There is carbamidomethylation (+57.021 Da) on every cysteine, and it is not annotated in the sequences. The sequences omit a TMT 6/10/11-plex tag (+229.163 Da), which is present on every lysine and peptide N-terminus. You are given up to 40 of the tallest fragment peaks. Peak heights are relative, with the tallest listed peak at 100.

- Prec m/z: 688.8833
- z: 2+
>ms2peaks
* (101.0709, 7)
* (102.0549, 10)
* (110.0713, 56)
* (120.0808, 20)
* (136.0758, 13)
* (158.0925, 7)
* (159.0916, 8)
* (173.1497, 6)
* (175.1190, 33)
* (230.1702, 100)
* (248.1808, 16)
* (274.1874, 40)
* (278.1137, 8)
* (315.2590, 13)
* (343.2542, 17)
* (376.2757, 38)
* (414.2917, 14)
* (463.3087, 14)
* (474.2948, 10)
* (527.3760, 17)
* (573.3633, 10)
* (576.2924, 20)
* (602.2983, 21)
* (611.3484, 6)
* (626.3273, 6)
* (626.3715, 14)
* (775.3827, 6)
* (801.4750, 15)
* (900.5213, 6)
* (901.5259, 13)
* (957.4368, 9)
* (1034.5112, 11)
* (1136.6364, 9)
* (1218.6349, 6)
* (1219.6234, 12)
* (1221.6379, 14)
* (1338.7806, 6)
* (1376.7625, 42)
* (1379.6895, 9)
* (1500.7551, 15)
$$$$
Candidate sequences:
* IMVLDCQLR (near certain)
Molecular formula: C56[13C]4H106N15[15N]O16S2
Explained intensity: 41%
Taxon: Homo sapiens
Neutral mass: 1375.752 Da
Fragment matches:
* 101.0709 = imm Q
* 158.0925 = y1-NH3+
* 175.1190 = y1+
* 230.1702 = tag ion
* 315.2590 = a1+
* 343.2542 = b1+
* 474.2948 = b2+
* 573.3633 = b3+
* 576.2924 = y4+
* 801.4750 = b5+
* 1034.5112 = y8+
* 1376.7625 = precursor+

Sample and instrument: The sample material stems from Homo sapiens. Sample details: material: esophageal biopsy; multiplexed: Barrett's esophagus, paired adjacent normal and non-Barrett's control biopsies. Proteolysis: trypsin. Which instrument? Q Exactive HF-X. Charge deconvolution was applied to those fragments whose charge was readable.